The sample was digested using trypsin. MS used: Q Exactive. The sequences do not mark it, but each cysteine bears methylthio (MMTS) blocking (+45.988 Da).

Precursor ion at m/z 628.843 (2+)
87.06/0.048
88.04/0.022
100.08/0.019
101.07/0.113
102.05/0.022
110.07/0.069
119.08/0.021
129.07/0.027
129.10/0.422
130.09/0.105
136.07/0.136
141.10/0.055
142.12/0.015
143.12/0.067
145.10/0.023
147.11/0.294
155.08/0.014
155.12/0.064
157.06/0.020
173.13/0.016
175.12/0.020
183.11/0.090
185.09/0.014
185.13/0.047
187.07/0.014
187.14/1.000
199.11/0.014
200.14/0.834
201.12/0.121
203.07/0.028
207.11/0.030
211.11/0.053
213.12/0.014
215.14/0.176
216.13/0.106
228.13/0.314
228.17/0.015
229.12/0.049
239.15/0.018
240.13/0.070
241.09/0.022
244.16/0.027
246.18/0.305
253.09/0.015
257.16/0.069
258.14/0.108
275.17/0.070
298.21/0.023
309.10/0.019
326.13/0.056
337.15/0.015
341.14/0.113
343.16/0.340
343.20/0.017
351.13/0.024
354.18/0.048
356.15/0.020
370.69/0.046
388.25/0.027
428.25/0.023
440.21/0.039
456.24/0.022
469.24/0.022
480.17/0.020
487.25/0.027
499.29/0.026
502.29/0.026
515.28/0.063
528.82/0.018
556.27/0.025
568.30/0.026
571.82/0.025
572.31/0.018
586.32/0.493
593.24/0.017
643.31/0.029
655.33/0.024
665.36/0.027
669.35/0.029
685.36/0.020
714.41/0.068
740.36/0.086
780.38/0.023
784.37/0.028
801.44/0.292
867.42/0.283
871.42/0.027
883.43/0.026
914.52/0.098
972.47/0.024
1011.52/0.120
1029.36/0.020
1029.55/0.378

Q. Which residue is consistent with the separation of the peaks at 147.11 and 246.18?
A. The observed gap, 99.07, agrees with the residue mass of valine (V), 99.07.

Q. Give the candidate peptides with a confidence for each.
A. {"NIDISKPGADVK": "good, 90%"}

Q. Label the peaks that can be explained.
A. 200.14 is a_2, 586.32 is y_6, 129.10 is y_1-H2O, 1029.55 is y_10, 343.16 is b_3, 228.13 is b_2, 246.18 is y_2, 147.11 is y_1, 801.44 is y_8, 201.12 is IS internal, 341.14 is PGAD internal, 101.07 is GA-CO internal, 216.13 is SK internal, 130.09 is y_1-NH3, 914.52 is y_9, 183.11 is IS-H2O internal, 714.41 is y_7, 515.28 is y_10^2, 326.13 is b_3-NH3, 211.11 is b_2-NH3, 229.12 is ID internal, 87.06 is a_1, 129.07 is GA internal, 568.30 is y_6-H2O, 571.82 is y_11^2, 88.04 is imm D, 456.24 is b_4, 343.20 is y_3-H2O, 173.13 is IS-CO internal, 228.17 is y_2-H2O, 155.08 is PG internal, 187.07 is AD internal

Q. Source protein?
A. ERAD-associated E3 ubiquitin-protein ligase DOA10 (SSM4, P40318), residues 78 to 89.

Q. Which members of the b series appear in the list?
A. b2, b3 and b4.